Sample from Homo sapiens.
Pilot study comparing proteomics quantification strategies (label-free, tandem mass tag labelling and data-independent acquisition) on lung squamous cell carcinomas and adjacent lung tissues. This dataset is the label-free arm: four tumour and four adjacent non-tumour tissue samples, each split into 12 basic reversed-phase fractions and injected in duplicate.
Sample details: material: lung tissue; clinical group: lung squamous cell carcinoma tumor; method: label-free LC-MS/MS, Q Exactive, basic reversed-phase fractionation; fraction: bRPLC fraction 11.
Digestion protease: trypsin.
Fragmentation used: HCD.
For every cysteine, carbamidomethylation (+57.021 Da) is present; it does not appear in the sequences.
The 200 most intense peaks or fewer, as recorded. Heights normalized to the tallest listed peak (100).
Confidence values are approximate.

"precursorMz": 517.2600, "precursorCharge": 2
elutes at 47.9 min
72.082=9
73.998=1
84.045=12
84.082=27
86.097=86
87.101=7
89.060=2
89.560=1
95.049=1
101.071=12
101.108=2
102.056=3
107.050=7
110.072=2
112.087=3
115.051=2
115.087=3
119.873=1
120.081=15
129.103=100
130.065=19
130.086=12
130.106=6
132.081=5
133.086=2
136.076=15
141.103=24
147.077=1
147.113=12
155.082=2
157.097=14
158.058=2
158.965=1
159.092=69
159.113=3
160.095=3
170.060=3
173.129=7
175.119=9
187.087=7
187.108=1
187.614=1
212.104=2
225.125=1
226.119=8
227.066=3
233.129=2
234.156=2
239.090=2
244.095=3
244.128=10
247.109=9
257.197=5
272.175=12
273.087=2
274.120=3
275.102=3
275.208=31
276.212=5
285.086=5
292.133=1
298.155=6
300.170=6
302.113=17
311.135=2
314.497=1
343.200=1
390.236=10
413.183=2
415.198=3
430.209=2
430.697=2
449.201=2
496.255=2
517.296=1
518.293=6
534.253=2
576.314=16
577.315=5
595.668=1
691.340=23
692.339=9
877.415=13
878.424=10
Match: [Carbamyl]-LWDWDKK
Conf.: 0.99
Alternatives: none close
PTMs: carbamylation on the N-terminus
Monoisotopic mass: 1032.5029 Da
Bond coverage: 6 of 6
Protein match: Coatomer subunit beta' (COPB2, P35606)
Order taken from the database: none
Assignments:
  84.082 Imm-K-NH3
  86.097 Imm-L/I
  87.101 Imm-L/I 13C
  101.108 Imm-K
  129.103 a1+
  130.086 y1-NH3+
  130.106 a1+ 13C
  147.113 y1+
  157.097 b1+
  159.092 Imm-W
  160.095 Imm-W 13C
  244.128 DK internal
  257.197 y2-H2O+
  274.120 WD-CO internal
  275.208 y2+
  276.212 y2+ 13C
  302.113 WD internal
  390.236 y3+
  430.209 a3+
  430.697 y6-NH3++
  576.314 y4+
  577.315 y4+ 13C
  691.340 y5+
  692.339 y5+ 13C
  877.415 y6+
  878.424 y6+ 13C